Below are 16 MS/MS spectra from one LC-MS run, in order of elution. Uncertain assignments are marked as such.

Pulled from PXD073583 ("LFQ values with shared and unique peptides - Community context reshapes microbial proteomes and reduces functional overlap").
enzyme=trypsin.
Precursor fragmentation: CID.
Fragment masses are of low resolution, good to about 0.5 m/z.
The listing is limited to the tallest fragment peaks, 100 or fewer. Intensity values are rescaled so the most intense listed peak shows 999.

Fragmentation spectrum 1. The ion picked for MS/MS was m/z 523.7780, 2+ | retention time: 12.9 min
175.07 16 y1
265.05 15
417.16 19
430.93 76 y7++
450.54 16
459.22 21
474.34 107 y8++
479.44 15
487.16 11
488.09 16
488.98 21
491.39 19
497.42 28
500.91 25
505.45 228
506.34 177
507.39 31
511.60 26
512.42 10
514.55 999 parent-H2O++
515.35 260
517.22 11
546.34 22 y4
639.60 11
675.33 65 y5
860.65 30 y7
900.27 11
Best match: VSGKEQ(deam)IER (98%)
Modifications: deamidation on Q6
Calculated monoisotopic mass: 1045.5404 Da
Precursor mass error: +1.0 ppm
Explained intensity: 58%

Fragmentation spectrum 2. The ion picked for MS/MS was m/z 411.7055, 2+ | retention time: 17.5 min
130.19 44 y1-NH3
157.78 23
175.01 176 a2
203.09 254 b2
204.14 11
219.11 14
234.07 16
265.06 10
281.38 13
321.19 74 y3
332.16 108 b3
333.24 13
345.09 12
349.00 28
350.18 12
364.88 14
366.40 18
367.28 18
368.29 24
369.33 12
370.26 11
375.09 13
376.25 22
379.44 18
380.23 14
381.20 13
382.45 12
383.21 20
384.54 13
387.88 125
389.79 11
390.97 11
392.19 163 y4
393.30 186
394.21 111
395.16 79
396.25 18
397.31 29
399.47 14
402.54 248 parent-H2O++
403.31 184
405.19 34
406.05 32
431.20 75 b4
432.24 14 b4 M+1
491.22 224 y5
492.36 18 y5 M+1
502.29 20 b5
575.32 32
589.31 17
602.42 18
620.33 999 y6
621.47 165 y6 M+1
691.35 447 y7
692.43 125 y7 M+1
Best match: MAEVASSK (99%)
Modifications: none
Calculated monoisotopic mass: 821.3953 Da
Precursor mass error: +1.4 ppm
Explained intensity: 71%

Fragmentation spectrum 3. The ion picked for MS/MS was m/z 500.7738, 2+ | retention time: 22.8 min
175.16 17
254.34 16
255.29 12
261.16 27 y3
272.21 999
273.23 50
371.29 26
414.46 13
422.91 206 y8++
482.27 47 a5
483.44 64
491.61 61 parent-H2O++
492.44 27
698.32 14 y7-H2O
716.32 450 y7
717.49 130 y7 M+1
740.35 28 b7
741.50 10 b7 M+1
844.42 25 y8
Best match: GVKPQTEGGK (85%)
Modifications: none
Calculated monoisotopic mass: 999.5349 Da
Precursor mass error: -1.9 ppm
Explained intensity: 45%

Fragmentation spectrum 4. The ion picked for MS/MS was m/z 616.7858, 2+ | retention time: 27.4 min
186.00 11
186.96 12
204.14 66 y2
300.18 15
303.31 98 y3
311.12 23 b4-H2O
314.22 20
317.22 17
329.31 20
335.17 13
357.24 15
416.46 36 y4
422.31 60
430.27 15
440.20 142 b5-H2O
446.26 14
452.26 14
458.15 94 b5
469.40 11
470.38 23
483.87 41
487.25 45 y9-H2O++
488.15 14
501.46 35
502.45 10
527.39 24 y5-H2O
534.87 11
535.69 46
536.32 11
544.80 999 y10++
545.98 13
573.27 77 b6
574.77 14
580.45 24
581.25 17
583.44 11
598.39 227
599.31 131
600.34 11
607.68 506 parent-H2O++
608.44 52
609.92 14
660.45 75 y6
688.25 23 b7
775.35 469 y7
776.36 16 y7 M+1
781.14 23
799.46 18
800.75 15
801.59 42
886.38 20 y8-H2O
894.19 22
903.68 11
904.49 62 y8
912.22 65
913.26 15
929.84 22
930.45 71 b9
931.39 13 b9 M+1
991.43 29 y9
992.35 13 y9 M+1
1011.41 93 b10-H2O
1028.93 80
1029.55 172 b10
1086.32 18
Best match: SGPSEN(deam)DEIVGK (99%)
Modifications: deamidation on N6
Calculated monoisotopic mass: 1231.5568 Da
Precursor mass error: +0.2 ppm
Explained intensity: 71%

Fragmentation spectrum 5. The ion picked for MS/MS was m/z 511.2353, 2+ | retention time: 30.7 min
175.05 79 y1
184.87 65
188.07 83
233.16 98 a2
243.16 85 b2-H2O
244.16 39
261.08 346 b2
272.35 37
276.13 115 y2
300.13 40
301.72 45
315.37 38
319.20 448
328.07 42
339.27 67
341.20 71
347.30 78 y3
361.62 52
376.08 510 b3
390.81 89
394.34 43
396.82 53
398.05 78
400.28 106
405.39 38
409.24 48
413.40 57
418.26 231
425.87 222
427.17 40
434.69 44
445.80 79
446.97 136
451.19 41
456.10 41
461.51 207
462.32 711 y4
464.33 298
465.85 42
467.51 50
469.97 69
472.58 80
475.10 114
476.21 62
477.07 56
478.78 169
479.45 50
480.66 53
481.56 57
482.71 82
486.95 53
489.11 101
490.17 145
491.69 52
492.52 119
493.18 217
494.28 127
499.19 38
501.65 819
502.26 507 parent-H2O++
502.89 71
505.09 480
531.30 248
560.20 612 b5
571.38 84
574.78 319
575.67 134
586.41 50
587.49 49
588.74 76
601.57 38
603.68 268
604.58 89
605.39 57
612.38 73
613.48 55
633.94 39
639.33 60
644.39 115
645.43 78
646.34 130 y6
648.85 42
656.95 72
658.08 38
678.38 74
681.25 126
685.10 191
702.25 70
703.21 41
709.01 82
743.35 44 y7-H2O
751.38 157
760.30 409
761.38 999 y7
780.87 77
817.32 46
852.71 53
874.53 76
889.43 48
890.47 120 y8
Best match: MEDALN(deam)ATR (99%)
Modifications: deamidation on N6
Calculated monoisotopic mass: 1020.4546 Da
Precursor mass error: +1.4 ppm
Explained intensity: 32%

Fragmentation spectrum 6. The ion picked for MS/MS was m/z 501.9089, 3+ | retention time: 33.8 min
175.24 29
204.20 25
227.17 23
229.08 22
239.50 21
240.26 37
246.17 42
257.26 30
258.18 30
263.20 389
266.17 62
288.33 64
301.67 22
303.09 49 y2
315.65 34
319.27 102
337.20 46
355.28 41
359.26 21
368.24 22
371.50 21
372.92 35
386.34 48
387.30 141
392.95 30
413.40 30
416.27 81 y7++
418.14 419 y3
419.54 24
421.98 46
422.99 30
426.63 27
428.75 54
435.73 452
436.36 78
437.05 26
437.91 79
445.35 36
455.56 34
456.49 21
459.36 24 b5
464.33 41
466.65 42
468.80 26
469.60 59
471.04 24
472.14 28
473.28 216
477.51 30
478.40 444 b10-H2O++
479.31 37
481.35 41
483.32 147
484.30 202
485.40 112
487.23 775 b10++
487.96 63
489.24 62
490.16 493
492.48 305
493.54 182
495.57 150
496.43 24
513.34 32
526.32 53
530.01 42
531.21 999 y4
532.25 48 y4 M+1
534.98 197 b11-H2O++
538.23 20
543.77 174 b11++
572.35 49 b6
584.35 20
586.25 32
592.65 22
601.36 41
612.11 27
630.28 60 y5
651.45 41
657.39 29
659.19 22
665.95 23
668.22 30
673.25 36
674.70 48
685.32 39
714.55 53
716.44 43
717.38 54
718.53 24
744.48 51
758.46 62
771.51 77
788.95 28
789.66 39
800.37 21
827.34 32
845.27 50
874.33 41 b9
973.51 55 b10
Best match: KDGGTLTSNVIDM(ox)H (99%)
Modifications: oxidation on M13
Calculated monoisotopic mass: 1502.7035 Da
Precursor mass error: +0.9 ppm
Explained intensity: 38%

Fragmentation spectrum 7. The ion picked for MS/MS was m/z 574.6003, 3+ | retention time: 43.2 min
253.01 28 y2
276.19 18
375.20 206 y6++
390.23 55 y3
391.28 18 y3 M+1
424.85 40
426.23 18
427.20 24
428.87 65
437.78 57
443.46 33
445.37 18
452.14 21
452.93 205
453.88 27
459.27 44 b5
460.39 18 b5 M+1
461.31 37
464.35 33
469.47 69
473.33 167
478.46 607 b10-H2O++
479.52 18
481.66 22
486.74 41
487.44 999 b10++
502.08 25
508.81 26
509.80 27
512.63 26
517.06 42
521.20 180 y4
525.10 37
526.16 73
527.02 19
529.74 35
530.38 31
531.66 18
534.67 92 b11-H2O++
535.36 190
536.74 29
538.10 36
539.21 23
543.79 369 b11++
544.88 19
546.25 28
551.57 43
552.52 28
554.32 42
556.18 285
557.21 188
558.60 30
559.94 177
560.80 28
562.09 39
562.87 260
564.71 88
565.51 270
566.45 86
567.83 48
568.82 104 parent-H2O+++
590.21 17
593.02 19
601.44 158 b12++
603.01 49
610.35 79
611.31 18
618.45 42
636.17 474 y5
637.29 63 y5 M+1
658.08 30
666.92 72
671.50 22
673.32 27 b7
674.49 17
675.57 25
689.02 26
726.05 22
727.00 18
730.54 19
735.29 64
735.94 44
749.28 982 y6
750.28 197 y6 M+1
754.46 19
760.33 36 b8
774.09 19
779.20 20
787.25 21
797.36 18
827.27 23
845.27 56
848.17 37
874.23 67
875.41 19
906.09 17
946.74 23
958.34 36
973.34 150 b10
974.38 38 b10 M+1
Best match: KDGGTLTSNVIDMHSM(ox) (98%)
Modifications: oxidation on M16
Calculated monoisotopic mass: 1720.7760 Da
Precursor mass error: +1.8 ppm
Explained intensity: 54%

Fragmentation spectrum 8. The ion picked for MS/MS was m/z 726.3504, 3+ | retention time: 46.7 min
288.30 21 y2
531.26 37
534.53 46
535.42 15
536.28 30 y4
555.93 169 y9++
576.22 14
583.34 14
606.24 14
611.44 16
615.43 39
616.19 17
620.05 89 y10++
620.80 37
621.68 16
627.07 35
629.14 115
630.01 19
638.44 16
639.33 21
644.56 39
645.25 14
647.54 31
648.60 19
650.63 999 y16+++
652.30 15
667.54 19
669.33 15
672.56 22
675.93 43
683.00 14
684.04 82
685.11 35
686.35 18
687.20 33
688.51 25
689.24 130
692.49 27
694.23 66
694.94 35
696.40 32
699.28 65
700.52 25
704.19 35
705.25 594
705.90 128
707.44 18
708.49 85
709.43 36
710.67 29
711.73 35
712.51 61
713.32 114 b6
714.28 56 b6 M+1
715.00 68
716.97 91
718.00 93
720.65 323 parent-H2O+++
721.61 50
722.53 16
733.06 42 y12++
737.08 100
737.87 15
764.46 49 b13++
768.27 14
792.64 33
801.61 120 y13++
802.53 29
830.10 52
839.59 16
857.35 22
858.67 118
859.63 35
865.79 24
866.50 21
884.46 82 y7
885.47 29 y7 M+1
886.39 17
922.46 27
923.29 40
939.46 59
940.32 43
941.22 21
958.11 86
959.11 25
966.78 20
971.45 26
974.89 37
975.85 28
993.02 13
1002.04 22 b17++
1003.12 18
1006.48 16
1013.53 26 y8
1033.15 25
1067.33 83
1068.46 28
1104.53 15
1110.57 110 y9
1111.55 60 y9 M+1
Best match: IDAM(ox)EHPEKPEYANFTIR (99%)
Modifications: oxidation on M4
Calculated monoisotopic mass: 2176.0259 Da
Precursor mass error: +1.6 ppm
Explained intensity: 39%

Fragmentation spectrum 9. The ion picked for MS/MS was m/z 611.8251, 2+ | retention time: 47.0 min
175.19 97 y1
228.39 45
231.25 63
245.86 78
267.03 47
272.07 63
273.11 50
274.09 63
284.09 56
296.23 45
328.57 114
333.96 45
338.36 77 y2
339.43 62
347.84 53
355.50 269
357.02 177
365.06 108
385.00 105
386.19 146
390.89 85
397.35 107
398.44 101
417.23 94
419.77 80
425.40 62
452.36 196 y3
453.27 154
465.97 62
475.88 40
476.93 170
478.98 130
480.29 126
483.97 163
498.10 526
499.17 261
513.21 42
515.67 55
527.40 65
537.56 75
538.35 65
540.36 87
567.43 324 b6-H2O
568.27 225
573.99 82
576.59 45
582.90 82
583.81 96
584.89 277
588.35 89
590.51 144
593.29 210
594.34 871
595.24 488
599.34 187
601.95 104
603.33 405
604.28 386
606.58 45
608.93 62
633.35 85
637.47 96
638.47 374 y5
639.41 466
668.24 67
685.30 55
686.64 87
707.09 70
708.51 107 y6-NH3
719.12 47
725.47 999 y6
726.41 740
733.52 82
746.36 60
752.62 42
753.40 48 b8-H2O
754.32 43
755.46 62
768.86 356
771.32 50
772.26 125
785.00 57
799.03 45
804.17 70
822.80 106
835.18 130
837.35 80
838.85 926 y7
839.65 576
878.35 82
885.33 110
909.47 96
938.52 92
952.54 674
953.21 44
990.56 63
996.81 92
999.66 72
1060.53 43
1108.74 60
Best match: TGIIISN(deam)ANYR (75%) / TGIIISNAN(deam)YR (15%)
Same sequence; the site is what is uncertain.

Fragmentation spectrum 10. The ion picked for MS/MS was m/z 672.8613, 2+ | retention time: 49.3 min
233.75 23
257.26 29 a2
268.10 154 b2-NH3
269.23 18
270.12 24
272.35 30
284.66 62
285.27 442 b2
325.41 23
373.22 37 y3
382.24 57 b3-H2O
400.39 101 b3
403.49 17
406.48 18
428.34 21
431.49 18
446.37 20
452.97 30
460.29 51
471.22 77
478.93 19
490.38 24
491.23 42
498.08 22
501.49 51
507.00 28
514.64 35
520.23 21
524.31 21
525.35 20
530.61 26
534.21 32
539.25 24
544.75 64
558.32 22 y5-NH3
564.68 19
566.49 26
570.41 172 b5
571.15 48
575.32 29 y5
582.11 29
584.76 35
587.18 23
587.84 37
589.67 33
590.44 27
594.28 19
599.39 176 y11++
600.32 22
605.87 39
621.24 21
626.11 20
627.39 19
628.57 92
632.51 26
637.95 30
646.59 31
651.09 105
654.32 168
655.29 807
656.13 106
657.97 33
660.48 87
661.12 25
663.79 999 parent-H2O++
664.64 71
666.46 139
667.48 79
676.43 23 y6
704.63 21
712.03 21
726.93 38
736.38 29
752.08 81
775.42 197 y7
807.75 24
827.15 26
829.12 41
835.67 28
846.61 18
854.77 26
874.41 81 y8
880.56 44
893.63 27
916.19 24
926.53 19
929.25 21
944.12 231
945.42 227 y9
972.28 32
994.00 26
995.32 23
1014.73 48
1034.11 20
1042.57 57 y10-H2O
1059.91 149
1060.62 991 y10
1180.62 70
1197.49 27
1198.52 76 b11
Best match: FHN(deam)AVVTSDLIK (99%)
Modifications: deamidation on N3
Calculated monoisotopic mass: 1343.7085 Da
Precursor mass error: -0.3 ppm
Explained intensity: 48%

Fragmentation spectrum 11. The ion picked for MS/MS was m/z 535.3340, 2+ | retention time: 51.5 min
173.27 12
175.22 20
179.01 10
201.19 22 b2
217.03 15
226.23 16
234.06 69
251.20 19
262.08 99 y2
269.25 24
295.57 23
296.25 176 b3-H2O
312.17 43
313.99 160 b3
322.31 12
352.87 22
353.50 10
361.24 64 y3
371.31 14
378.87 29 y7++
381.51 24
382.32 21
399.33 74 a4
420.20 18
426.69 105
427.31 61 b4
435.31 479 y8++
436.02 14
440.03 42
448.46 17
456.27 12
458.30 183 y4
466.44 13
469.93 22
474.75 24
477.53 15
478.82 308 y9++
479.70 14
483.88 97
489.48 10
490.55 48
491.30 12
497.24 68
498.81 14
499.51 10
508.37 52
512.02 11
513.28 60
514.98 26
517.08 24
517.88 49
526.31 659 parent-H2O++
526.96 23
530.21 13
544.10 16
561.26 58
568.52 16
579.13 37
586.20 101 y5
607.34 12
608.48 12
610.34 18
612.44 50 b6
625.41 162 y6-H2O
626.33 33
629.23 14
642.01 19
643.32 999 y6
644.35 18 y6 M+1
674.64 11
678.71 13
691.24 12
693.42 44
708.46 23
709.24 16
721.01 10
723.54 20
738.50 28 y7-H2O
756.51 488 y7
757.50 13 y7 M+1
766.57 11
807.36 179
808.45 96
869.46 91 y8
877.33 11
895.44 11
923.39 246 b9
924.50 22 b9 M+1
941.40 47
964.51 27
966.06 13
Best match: LSLLGKPVDK (99%)
Modifications: none
Calculated monoisotopic mass: 1068.6543 Da
Precursor mass error: -0.8 ppm
Explained intensity: 70%

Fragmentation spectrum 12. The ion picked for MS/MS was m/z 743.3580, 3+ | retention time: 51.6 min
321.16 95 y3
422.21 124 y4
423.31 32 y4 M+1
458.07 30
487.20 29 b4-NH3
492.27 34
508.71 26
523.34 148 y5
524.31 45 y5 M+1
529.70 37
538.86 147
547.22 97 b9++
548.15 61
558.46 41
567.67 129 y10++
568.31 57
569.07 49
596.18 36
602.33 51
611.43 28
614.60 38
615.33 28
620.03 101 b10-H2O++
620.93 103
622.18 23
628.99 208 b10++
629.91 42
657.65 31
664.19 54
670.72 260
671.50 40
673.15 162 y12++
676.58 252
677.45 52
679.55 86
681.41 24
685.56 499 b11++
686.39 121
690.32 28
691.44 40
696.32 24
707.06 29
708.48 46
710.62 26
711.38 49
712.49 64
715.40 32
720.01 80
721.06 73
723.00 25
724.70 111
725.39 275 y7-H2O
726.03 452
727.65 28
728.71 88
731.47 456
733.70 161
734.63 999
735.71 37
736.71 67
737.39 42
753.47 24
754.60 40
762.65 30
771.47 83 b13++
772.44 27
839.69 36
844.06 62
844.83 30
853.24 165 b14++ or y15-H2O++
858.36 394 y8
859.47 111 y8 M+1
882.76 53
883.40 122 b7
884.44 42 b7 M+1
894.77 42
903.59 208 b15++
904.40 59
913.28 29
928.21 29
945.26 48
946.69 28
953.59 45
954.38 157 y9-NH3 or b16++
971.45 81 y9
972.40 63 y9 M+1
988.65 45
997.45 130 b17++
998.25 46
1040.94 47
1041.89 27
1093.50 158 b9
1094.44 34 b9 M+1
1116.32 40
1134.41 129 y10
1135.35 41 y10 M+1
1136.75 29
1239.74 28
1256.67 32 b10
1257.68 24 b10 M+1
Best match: FKNNTDYPIYIDGYTTSSK via the M+1 peak (99%)
Modifications: none
Calculated monoisotopic mass: 2226.0481 Da
Explained intensity: 41%

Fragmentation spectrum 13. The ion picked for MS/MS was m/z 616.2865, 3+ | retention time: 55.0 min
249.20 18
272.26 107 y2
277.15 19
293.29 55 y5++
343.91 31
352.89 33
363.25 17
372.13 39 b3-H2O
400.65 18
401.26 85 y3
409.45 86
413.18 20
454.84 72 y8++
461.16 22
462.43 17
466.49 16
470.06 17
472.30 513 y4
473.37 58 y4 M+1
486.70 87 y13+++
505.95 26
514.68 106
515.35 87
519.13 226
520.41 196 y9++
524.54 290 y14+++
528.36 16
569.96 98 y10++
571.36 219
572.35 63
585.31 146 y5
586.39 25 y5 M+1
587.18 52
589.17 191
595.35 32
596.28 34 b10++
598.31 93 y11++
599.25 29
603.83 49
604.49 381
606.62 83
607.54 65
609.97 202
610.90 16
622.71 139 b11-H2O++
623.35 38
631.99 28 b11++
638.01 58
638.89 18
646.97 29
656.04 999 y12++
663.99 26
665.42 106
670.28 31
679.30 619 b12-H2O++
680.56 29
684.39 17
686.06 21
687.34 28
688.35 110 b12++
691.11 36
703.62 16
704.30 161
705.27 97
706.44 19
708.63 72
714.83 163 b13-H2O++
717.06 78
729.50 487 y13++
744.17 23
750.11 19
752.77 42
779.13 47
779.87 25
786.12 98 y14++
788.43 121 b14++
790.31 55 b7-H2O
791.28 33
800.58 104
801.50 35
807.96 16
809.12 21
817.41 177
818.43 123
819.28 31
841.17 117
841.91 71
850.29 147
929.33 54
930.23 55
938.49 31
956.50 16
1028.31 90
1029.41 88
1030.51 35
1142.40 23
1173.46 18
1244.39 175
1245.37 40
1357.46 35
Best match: EFIM(ox)N(deam)GVMHDAIAEPR (98%)
Modifications: oxidation on M4 and deamidation on N5
Calculated monoisotopic mass: 1845.8390 Da
Precursor mass error: -0.7 ppm
Explained intensity: 50%

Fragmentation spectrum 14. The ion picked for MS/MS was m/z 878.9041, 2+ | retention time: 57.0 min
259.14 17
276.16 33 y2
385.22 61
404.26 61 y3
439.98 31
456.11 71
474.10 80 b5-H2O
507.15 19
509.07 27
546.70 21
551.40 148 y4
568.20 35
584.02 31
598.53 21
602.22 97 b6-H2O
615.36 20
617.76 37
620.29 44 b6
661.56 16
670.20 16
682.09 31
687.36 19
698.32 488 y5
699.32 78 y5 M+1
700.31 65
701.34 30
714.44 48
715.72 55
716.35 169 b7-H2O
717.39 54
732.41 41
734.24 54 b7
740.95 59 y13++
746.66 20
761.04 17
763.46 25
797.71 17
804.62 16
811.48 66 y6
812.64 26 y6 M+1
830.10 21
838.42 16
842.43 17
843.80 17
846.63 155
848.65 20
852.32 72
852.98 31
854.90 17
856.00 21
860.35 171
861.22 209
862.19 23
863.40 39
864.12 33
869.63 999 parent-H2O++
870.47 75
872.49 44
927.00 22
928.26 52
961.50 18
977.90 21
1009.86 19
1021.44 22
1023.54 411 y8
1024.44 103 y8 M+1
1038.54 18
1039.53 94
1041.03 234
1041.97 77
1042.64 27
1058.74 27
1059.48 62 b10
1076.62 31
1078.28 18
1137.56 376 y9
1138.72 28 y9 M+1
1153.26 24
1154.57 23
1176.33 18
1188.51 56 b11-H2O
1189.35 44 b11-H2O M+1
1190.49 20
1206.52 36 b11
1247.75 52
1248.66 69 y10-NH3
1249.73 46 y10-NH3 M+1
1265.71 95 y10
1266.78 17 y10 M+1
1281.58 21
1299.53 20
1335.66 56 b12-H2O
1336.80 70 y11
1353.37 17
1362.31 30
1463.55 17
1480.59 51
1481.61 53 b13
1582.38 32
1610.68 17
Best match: Q(deam)M(ox)GSAQNPDIFFQTR (99%)
Modifications: deamidation on Q1 and oxidation on M2
Calculated monoisotopic mass: 1755.7886 Da
Precursor mass error: +2.9 ppm
Explained intensity: 58%

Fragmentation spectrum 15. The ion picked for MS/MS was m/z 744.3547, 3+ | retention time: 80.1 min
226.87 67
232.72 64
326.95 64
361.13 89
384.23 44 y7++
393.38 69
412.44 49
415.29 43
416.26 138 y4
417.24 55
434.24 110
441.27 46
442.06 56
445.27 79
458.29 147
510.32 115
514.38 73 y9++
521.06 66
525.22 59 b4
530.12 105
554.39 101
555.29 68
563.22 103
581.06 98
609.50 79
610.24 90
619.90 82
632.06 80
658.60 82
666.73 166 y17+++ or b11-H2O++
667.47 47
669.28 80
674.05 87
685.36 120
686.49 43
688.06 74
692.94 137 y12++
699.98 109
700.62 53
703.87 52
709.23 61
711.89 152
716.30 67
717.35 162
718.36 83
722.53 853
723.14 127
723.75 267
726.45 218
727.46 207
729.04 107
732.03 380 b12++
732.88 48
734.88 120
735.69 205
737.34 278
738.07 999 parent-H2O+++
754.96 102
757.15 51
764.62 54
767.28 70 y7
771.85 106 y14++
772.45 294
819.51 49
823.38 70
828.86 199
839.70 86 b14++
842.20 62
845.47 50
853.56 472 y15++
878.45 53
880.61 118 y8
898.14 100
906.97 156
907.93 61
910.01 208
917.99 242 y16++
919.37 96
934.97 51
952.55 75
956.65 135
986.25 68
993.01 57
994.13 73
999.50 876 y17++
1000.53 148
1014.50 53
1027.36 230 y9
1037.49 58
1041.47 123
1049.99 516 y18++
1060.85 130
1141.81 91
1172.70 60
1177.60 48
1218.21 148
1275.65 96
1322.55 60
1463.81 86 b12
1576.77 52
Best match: MTYEYASMLLM(ox)LDVHSPGR via the M+1 peak (75%) / MTYEYASM(ox)LLMLDVHSPGR via the M+1 peak (25%)
Same sequence; the site is what is uncertain.

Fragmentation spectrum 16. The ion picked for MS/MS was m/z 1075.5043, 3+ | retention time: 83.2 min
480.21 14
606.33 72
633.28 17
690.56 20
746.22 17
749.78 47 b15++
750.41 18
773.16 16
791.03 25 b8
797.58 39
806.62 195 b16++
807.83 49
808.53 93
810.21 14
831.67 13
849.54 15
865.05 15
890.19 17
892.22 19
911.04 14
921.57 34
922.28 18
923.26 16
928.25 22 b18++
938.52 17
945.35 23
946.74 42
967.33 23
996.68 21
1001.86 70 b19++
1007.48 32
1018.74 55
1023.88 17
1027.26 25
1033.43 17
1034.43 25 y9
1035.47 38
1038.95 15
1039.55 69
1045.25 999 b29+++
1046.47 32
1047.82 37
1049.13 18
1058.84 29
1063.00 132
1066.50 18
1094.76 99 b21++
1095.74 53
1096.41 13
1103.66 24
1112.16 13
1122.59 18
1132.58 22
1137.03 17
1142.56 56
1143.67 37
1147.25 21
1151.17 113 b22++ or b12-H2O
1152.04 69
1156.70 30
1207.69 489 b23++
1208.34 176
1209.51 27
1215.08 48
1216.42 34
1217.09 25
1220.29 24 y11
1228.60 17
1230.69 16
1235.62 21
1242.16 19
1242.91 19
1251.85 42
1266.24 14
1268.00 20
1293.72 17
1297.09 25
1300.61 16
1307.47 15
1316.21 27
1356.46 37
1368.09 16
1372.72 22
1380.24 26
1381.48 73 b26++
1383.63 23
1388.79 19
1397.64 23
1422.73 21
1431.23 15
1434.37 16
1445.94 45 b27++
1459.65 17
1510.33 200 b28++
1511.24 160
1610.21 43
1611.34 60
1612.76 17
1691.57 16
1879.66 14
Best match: IAGVDM(ox)STPAPIEEALDQ(deam)FDALISEMEELA via the M+2 peak (65%) / IAGVDM(ox)STPAPIEEALDQFDALISEMEELA via the M+3 peak (25%)
The extra dalton could be deamidation or an isotope peak.